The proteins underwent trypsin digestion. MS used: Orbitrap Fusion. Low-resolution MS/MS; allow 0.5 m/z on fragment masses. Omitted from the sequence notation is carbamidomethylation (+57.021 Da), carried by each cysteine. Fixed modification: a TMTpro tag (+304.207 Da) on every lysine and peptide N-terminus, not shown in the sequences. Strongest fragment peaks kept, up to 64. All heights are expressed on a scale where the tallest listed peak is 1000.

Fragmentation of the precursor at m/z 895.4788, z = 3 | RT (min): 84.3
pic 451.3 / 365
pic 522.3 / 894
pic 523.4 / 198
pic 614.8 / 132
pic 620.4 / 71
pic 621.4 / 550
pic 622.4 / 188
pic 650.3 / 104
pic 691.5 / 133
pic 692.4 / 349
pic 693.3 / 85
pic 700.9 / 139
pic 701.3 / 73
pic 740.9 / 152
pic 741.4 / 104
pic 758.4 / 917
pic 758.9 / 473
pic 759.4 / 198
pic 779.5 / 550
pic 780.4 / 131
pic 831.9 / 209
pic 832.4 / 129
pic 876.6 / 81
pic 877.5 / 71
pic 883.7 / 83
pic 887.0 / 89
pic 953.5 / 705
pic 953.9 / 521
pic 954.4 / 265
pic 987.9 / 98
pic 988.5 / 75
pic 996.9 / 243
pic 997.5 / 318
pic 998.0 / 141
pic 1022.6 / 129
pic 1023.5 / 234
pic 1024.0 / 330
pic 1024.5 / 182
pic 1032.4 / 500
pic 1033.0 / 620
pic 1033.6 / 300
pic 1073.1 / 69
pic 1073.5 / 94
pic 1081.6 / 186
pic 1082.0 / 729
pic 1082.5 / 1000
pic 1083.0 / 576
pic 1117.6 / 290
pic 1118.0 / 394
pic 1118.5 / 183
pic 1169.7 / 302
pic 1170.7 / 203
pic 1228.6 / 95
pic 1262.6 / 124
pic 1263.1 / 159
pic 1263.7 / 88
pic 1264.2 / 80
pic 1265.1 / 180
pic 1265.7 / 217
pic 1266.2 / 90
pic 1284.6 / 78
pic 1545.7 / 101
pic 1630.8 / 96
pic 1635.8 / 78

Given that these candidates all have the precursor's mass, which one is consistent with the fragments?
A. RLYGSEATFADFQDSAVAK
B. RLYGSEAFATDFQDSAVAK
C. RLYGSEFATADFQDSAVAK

RLYGSEAFATDFQDSAVAK, option B. Counting the matched b and y ions gives 17 for A, 20 for B and 18 for C.

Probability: 99%
Assigned peaks:
m/z 451.3: y1
m/z 522.3: y2
m/z 621.4: y3
m/z 692.4: y4
m/z 779.5: y5
m/z 1022.6: y7
m/z 1169.7: y8
m/z 1284.6: y9
m/z 1081.6: b7
m/z 1228.6: b8
m/z 614.8: b8 2+
m/z 650.3: b9 2+
m/z 700.9: b10 2+
m/z 758.4: b11 2+
m/z 831.9: b12 2+
m/z 953.5: b14 2+
m/z 996.9: b15 2+
m/z 1033.0: b16 2+
m/z 1082.5: b17 2+
m/z 1118.0: b18 2+
m/z 876.6: y6-H2O
m/z 887.0: b13-H2O 2+
m/z 987.9: b15-H2O 2+
m/z 1023.5: b16-H2O 2+
m/z 1073.1: b17-H2O 2+
m/z 523.4: y2 iso1
m/z 622.4: y3 iso1
m/z 780.4: y5 iso1
m/z 1170.7: y8 iso1